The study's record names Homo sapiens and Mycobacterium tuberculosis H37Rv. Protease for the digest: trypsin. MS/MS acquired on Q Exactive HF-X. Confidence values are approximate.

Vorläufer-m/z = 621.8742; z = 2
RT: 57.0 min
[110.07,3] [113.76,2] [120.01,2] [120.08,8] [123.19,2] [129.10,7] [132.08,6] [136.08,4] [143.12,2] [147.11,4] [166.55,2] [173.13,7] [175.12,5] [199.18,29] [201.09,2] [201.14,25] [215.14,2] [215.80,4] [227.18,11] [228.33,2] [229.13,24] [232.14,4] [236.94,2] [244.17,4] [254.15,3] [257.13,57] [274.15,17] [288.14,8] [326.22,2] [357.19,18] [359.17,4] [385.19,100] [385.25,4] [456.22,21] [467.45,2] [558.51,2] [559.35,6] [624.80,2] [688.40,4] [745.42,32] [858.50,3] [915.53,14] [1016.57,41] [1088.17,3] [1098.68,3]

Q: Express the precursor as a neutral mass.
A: Subtract 1.00728 from the m/z and multiply the result by 2: 1241.734 Da.

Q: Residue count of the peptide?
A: 12 residues in total.

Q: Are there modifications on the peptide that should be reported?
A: Negative.

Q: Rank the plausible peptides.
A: LITGIGETLLGR
How sure: firm
Alternatives: none found

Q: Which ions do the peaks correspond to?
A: 175.12 [y1], 232.14 [y2], 559.35 [y5], 688.40 [y6], 745.42 [y7], 858.50 [y8], 915.53 [y9], 1016.57 [y10], 227.18 [b2], 385.25 [b4], 199.18 [a2]

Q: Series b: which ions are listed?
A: b2 and b4.